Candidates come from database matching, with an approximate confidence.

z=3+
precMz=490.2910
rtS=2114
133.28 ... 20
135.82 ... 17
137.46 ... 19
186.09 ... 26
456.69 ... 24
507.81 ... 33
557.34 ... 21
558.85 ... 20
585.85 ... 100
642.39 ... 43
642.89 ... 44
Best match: NAIGVGIADLITRR
Est. probability: 90%
Elemental formula: C63H113N21O19 | Calculated mass: 1467.8522 Da | Precursor mass error: -0.7 ppm | Backbone bonds with an ion: 4 of 13 | Protein match: DUF2088 domain-containing protein (CPZ25_002755, A0A4P9C4G8) | Taxon: Eubacterium maltosivorans | Precursor neutral mass: 1467.851 Da | Order not shown by the fragments: N1-A2, G6-R14
Identified fragments: 507.81 [y9++], 557.34 [y10++ +V], 585.85 [y11++ +G], 642.39 [y12++ +I], 186.09 [b2+ +NA], 642.89 [y12++ isotope]

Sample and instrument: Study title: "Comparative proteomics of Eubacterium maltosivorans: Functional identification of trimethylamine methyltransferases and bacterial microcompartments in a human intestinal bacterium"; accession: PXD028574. organism=Eubacterium maltosivorans. Eubacterium maltosivorans, a human gut bacterium, was grown on different quaternary amines (carnitine, choline, betaine) and a further condition to identify proteins such as trimethylamine methyltransferases and bacterial microcompartment proteins involved in their degradation. Each condition was done in two biological replicates and analysed by shotgun proteomics. Sample details: material: cells; medium: basal medium with 2.5 g/L peptone and 2.5 g/L yeast extract; time: late exponential phase. Digestion: trypsin. Fragmentation by HCD; spectra measured on Orbitrap Exploris 480.